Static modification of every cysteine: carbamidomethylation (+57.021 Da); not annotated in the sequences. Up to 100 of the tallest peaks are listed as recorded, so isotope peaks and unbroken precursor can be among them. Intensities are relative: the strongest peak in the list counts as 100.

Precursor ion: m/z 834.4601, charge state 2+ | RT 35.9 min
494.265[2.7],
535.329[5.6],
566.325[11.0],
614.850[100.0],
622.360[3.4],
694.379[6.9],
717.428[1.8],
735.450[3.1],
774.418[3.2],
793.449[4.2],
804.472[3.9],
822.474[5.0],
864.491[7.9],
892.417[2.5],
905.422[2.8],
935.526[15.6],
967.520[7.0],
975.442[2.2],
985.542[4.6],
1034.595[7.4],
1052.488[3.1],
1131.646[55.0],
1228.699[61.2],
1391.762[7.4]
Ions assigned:
| m/z | ion |
|---|---|
| 494.265 | y4 |
| 694.379 | y6 +SI |
| 793.449 | y7 +V |
| 864.491 | y8 +A |
| 935.526 | y9 +A |
| 1034.595 | y10 +V |
| 1131.646 | y11 +P |
| 566.325 | y11++ |
| 1228.699 | y12 +P |
| 614.850 | y12++ |
| 1391.762 | y13 +Y |
| 535.329 | internal PPVAAV |
Proposed peptide: LYYPPVAAVSISYPK (prob. 99%)
Modified residues: none
Molecular formula: C82H122N16O21
Precursor error: +5.2 ppm
Matched intensity: 87%
Neutral mass: 1666.906 Da

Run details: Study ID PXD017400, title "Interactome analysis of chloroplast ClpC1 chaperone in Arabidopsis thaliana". Organism of origin: Arabidopsis thaliana. The proteins were cleaved with trypsin. Instrument: Q Exactive.